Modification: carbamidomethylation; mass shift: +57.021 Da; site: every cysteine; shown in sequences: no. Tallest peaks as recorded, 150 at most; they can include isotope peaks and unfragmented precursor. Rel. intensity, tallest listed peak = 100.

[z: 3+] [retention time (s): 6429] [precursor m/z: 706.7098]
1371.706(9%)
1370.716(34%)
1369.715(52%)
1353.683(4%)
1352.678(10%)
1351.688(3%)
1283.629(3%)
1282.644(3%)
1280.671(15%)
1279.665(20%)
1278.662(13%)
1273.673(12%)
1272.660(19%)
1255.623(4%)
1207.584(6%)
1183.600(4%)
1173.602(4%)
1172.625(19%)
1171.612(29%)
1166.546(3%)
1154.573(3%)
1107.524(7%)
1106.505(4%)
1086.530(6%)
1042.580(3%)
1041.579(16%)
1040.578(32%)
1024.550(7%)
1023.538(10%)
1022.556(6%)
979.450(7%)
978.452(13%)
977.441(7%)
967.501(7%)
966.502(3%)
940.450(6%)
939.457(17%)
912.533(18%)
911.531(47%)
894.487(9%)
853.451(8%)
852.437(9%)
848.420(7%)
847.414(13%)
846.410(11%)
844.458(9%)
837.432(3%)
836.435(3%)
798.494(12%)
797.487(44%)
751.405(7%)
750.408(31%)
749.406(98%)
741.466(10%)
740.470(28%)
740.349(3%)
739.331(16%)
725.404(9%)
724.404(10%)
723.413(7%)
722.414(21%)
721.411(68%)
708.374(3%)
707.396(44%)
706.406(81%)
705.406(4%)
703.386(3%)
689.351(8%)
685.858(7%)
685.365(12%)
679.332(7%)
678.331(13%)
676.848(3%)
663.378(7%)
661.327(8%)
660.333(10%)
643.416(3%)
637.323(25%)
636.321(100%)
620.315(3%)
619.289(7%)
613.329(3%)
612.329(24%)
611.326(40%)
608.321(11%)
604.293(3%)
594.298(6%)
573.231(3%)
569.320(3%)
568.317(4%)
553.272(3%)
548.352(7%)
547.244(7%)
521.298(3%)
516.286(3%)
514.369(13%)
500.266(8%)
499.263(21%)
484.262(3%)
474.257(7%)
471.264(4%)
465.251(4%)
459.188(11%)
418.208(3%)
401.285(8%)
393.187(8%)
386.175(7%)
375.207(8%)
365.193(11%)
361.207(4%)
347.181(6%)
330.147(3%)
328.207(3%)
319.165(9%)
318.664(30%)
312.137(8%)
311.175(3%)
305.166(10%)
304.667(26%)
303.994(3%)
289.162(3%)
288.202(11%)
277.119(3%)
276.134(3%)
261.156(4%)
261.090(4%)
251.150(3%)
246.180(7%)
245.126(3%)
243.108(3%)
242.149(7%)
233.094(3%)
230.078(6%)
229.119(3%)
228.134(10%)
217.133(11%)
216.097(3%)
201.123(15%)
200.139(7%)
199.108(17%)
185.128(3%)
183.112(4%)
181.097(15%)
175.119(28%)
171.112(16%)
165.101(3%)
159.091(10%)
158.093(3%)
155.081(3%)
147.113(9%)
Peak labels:
155.08 internal GP
158.09 y1-NH3
171.11 internal PT-CO
175.12 y1
181.10 internal PT-H2O
199.11 internal PT
200.14 internal NL-CO
228.13 internal NL
233.09 internal TM
251.15 internal LH
261.09 internal ME
288.20 y2
312.14 internal PTM-H2O
318.66 b5²⁺
319.17 b5²⁺ isotope
330.15 internal PTM
365.19 internal NLH
375.21 b6²⁺
386.18 b3
401.29 y3
459.19 internal PTME
465.25 b8-H2O²⁺
471.26 a4
474.26 b8²⁺
499.26 b4
500.27 b4 isotope
514.37 y4
521.30 internal RNLH
573.23 internal PTMEN
604.29 b10²⁺
619.29 b5-NH3
636.32 b5
637.32 b5 isotope
643.42 y5
676.85 y12-NH3²⁺
685.37 y12²⁺
721.41 a6
722.41 a6 isotope
723.41 a6 2nd isotope
740.47 y6
749.41 b6
750.41 b6 isotope
751.41 b6 2nd isotope
797.49 y7
798.49 y7 isotope
911.53 y8
912.53 y8 isotope
1022.56 y9-H2O
1023.54 y9-NH3
1024.55 y9-NH3 isotope
1040.58 y9
1041.58 y9 isotope
1042.58 y9 2nd isotope
1171.61 y10
1172.63 y10 isotope
1207.58 b10
1255.62 y11-NH3
1272.66 y11
1273.67 y11 isotope
1352.68 y12-NH3
1353.68 y12-NH3 isotope
1369.72 y12
1370.72 y12 isotope
Top candidate: DRNLHIPTMENGPELILR [99%]
Calculated mass: 2117.1052 Da
Mass error: +1.1 ppm
Cleavages seen: 15 of 17
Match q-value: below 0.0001
Protein match: Branched-chain-amino-acid aminotransferase, mitochondrial (BCAT2, O15382)
Location: 354-371
Precursor neutral mass: 2117.108 Da
Stretches of unproven order: D1-N3

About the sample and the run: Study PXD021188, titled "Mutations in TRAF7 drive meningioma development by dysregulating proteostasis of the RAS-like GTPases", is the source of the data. Taxon: Homo sapiens. Experimental condition: material: primary meningeal cells; extract: tryptic digest, total proteome. Peptides were generated by digestion with trypsin. The spectra were recorded on Q Exactive HF.